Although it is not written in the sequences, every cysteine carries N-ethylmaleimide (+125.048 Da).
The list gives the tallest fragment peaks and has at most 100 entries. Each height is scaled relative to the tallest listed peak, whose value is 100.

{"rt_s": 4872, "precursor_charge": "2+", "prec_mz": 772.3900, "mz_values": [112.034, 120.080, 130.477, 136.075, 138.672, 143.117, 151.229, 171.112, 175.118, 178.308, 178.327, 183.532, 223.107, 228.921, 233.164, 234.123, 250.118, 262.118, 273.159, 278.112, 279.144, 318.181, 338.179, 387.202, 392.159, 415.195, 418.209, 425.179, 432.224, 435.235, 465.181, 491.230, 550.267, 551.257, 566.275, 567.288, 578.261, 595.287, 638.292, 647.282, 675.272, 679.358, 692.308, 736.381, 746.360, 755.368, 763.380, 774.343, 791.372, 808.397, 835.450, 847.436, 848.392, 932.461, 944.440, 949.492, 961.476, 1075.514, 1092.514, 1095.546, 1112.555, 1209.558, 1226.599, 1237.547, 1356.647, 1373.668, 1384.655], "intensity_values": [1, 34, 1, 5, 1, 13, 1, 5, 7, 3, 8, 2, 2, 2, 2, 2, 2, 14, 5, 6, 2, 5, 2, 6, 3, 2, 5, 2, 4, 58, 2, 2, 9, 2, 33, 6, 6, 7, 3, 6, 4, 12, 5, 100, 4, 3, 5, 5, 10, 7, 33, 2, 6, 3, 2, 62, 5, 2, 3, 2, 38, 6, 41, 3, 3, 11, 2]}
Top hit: GLFNYNVGLMPYR
Match confidence: very high, 99%
Next best: none in contention
Modifications: none
Error: +0.1 ppm
Explained intensity: 85%
Cleavages seen: 11 of 12
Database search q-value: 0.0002
Precursor neutral mass: 1542.765 Da
Assigned peaks: 120.080 = Imm-F, 136.075 = Imm-Y, 143.117 = a(2), 171.112 = b(2), 175.118 = y(1), 234.123 = internal FN-CO, 250.118 = internal NY-CO, 262.118 = internal FN, 278.112 = internal NY, 318.181 = b(3), 338.179 = y(2), 392.159 = internal NYN, 415.195 = b(4)-NH3, 418.209 = y(3)-NH3, 425.179 = internal FNY, 432.224 = b(4), 435.235 = y(3), 566.275 = y(4), 578.261 = b(5)-NH3, 595.287 = b(5), 679.358 = y(5), 692.308 = b(6)-NH3, 736.381 = y(6), 763.380 = p-H2O²⁺, 791.372 = b(7)-NH3, 808.397 = b(7), 835.450 = y(7), 848.392 = b(8)-NH3, 932.461 = y(8)-NH3, 949.492 = y(8), 961.476 = b(9)-NH3, 1092.514 = b(10)-NH3, 1112.555 = y(9), 1226.599 = y(10), 1356.647 = y(11)-NH3, 1373.668 = y(11)

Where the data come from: Species listed for the study: Yarrowia lipolytica and Rhodotorula toruloides. Recorded for this sample: strain: IFO0880; material: cells; method: label-free data-dependent acquisition, Orbitrap Fusion Lumos. The digest was prepared with trypsin. Fragmentation method: HCD.